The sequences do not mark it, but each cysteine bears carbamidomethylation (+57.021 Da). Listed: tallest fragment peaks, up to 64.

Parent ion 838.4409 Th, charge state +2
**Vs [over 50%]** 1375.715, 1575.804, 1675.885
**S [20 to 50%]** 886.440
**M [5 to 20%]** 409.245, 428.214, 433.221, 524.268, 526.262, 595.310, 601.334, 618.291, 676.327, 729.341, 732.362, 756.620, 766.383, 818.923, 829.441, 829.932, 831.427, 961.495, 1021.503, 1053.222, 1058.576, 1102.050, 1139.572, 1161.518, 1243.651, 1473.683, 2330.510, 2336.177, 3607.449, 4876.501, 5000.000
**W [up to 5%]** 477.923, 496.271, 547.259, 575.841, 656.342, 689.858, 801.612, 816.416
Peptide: [Gln->pyro-Glu]-QIAHNAGLEGSVIVER 60%
Peaks accounted for:
433.221,b4
547.259,b5
618.291,b6
829.441,p-H2O^2+
829.932,p-NH3^2+
1058.576,y10
1243.651,y12

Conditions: Sample details: organism: Bacillus sp. Digestion of the proteins employed trypsin.